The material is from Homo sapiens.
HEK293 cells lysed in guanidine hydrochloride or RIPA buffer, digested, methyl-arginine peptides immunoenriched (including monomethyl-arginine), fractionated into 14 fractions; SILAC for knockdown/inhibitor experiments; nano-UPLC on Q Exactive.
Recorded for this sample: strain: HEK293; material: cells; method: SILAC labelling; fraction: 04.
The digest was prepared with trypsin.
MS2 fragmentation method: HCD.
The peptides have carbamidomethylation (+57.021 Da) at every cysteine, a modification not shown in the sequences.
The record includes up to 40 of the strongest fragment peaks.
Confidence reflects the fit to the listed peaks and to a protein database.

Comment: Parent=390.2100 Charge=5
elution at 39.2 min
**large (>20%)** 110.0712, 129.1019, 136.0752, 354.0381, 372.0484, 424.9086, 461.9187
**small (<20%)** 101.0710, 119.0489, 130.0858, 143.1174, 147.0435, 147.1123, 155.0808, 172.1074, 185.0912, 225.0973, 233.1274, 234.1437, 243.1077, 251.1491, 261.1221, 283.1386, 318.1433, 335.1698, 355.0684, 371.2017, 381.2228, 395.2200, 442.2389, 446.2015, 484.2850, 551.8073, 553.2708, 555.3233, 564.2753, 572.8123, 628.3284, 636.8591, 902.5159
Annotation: 147.11 y1, 234.14 y2, 371.20 y3, 484.29 y4, 551.81 y9^2, 636.86 y11^2, 424.91 y11^3, 261.12 b2, 318.14 b3, 446.20 b4, 129.10 y1-18, 130.09 y1-17, 233.13 a2, 155.08 int(PG), 225.10 int(HS), 251.15 int(HL), 283.14 int(PGQ), 442.24 int(GLDR), 101.07 immonium Q, 110.07 immonium H, 136.08 immonium Y
Assignment: YPGQTQGLDRLPHLHSK
Certainty: near certain, 99%
Intensity explained: 60%; Backbone bonds with an ion: 9 of 16; Protein match: Spermatogenesis-associated protein 2 (SPATA2, Q9UM82); Protein's organism: Homo sapiens; Observed mass: 1946.014 Da; Residues the ladder does not order: Y1-P2, T5-Q6, G7-L8, D9-H13